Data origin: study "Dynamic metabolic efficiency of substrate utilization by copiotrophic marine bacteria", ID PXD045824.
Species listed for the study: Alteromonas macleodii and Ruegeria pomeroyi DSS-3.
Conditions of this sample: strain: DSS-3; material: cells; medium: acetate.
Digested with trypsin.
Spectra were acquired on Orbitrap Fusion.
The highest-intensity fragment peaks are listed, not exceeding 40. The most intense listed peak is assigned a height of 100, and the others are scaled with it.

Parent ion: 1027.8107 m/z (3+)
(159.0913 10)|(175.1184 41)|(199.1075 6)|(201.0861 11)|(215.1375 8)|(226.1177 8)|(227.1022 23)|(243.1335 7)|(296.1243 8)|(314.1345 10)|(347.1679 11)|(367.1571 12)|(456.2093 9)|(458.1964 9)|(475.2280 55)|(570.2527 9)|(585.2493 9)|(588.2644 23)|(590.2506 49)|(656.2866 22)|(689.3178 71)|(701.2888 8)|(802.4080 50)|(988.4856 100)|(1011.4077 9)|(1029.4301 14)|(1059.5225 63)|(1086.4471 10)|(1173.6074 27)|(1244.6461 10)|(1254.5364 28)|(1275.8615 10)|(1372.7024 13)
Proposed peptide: ELFDTMEYGPAPESAAEALAWLVDQGDR
Match probability: 0.90
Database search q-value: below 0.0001
Source protein: Aldehyde dehydrogenase family protein (SPO3368, Q5LN44)
Taxon: Ruegeria pomeroyi
Neutral mass: 3080.410 Da
Order taken from the database: E1-L2, F3-Y8, P10-A11, P12-A16, E17-L19, G26-D27
Matched peaks:
(159.0913 10) = immonium W|(175.1184 41) = y1|(199.1075 6) = internal-PE-CO|(201.0861 11) = internal-AE|(215.1375 8) = a2|(226.1177 8) = internal-GPA|(227.1022 23) = internal-PE|(243.1335 7) = b2|(296.1243 8) = internal-PES-H2O|(314.1345 10) = internal-PES|(347.1679 11) = y3|(367.1571 12) = unknown|(456.2093 9) = internal-PESAA|(458.1964 9) = y4-NH3|(475.2280 55) = y4|(570.2527 9) = unknown|(585.2493 9) = internal-PESAAE|(588.2644 23) = b5-H2O|(590.2506 49) = y5|(656.2866 22) = unknown|(689.3178 71) = y6|(701.2888 8) = unknown|(802.4080 50) = y7|(988.4856 100) = y8|(1011.4077 9) = b8-H2O|(1029.4301 14) = b8|(1059.5225 63) = y9|(1086.4471 10) = b9|(1173.6074 27) = unknown|(1244.6461 10) = unknown|(1254.5364 28) = b11|(1275.8615 10) = unknown|(1372.7024 13) = y12